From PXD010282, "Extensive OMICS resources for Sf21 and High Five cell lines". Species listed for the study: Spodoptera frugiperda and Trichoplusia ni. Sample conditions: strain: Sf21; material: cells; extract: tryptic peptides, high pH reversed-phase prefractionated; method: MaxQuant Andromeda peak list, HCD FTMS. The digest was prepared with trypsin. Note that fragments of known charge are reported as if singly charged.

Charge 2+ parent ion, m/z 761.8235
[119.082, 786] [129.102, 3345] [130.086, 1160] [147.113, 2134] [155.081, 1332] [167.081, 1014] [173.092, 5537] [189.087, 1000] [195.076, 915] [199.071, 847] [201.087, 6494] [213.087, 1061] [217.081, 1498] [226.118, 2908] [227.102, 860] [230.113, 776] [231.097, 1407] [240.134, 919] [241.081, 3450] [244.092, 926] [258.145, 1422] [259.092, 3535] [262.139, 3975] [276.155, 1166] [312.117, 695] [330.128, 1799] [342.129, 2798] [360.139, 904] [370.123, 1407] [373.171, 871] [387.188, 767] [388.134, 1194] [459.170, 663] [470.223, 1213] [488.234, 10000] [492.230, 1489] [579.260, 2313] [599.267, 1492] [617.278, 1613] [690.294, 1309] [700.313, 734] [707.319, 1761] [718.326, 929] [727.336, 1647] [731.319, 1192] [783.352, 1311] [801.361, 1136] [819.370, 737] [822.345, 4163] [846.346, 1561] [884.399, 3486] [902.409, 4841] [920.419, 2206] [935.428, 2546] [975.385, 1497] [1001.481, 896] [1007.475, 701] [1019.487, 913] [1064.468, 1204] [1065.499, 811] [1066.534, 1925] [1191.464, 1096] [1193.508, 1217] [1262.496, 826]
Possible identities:
  AEEEEIDQSSEEK	confident, 99%
Modifications: none | Molecular formula: C60H95N15O31 | Calculated mass: 1521.6318 Da | Bond coverage: 10 of 12 | Precursor neutral mass: 1521.632 Da | Order taken from the database: A1-E2, S10-E11
Peak identities: 147.113 (y_1), 276.155 (y_2), 492.230 (y_4), 579.260 (y_5), 707.319 (y_6), 822.345 (y_7), 935.428 (y_8), 1064.468 (y_9), 1193.508 (y_10), 201.087 (b_2), 330.128 (b_3), 459.170 (b_4), 129.102 (y_1-H2O), 130.086 (y_1-NH3), 258.145 (y_2-H2O), 387.188 (y_3-H2O), 690.294 (y_6-NH3), 312.117 (b_3-H2O), 173.092 (a_2), 370.123 (internal EEE-H2O), 388.134 (internal EEE)